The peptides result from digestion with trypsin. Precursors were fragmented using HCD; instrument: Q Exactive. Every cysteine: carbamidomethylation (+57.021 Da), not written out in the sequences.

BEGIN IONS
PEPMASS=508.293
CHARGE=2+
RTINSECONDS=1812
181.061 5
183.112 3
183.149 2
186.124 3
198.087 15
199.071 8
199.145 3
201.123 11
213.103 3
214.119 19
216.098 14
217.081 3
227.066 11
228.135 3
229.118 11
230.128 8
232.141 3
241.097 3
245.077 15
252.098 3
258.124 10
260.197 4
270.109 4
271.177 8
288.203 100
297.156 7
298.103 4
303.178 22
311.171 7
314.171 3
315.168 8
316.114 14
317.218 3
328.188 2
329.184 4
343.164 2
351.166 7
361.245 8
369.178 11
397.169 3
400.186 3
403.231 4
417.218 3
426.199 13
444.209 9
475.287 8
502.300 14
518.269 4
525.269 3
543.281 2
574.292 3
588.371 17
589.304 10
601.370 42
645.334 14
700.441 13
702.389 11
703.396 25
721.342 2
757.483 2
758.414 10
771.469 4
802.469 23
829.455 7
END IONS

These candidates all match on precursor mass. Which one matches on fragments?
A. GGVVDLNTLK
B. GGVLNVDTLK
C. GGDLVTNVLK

Choice A, GGVVDLNTLK.

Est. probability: 0.99
What each peak is:
186.124 → a3
214.119 → b3
260.197 → y2
361.245 → y3
475.287 → y4
588.371 → y5
703.396 → y6
802.469 → y7